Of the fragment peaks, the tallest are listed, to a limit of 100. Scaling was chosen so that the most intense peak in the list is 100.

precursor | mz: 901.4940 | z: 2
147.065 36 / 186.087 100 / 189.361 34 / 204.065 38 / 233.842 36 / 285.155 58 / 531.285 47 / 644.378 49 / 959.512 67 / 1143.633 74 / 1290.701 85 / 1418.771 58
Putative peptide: GQVVQFK[+56.0262]LSDIGEGIR [high, 90%]
Molecular formula: C80H132N22O25
Calculated monoisotopic mass: 1800.9734 Da
Precursor mass error: +0.0 ppm
Intensity explained: 72%
Backbone bonds with an ion: 7 of 15
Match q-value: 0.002
Source protein: Lipoamide acyltransferase component of branched-chain alpha-keto acid dehydrogenase complex, mitochondrial (Dbt, P53395)
Location: 62-77
Measured neutral mass: 1800.973 Da
Cleavage: one end was not made by the enzyme
Residues whose order the peaks leave open: G1-Q2, L8-I11, G12-R16
Peak identities: 186.087 [b2]; 285.155 [b3]; 531.285 [y5]; 959.512 [y9]; 1143.633 [y10]; 1290.701 [y11]; 1418.771 [y12]

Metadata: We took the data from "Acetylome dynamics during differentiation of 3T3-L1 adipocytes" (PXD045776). The sample originates from Mus musculus. Urea lysis, reduction, alkylation, trypsin digestion; acetyl-lysine peptide immunoaffinity enrichment (PTMScan kit); label-free nano-LC (C18, 170 min gradient) on Q Exactive HF, positive mode, data-dependent top 10 acquisition. Conditions of this sample: strain: 3T3-L1; material: differentiating adipocyte cells; extract: acetyl-lysine peptide immunoaffinity enrichment. Proteolysis was carried out with trypsin. What were the spectra measured on? Q Exactive HF.